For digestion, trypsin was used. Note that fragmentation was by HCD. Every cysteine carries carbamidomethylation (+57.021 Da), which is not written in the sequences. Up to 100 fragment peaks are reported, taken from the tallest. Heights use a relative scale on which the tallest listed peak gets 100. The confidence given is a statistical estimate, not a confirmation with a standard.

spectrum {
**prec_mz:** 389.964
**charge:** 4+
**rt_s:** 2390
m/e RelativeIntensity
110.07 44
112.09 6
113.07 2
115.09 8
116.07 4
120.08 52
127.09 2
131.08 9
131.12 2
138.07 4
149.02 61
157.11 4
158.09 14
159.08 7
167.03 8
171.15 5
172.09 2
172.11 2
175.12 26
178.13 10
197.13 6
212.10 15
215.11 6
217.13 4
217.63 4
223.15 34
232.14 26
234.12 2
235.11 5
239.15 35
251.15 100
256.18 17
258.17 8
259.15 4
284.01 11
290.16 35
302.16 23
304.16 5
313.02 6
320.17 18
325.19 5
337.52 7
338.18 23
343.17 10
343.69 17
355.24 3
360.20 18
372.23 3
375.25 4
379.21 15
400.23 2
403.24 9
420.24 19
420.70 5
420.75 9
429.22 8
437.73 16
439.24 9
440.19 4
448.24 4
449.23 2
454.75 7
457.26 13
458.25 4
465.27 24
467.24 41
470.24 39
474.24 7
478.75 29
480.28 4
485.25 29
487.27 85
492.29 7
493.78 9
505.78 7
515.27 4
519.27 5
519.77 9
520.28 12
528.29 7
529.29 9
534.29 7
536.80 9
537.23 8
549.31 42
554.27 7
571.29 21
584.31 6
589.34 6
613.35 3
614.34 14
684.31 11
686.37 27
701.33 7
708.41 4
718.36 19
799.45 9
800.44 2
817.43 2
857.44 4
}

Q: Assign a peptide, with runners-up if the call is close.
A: HLSFVVRFPNQGR
Reliability: 99%
Next best: none

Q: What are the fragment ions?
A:
175.12,y1 +R
232.14,y2 +G
360.20,y3 +Q
474.24,y4 +N
571.29,y5 +P
718.36,y6 +F
437.73,y7++ +R
487.27,y8++ +V
536.80,y9++ +V
251.15,b2 +HL
338.18,b3 +S
485.25,b4 +F
584.31,b5 +V
420.24,b7++ +VR
493.78,b8++ +F
157.11,y1-H2O
158.09,y1-NH3
215.11,y2-NH3
343.17,y3-NH3
172.09,y3-NH3++
554.27,y5-NH3
701.33,y6-NH3
857.44,y7-NH3
429.22,y7-NH3++
478.75,y8-NH3++
528.29,y9-NH3++
320.17,b3-H2O
467.24,b4-H2O
234.12,b4-H2O++
223.15,a2
212.10,int PN
235.11,int SF
256.18,int VR
355.24,int VVR
403.24,int VRF
515.27,int RFPN
110.07,imm H
112.09,imm R-NH3
120.08,imm F

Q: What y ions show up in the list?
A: y1, y2, y3, y4, y5, y6, y7, y8 and y9.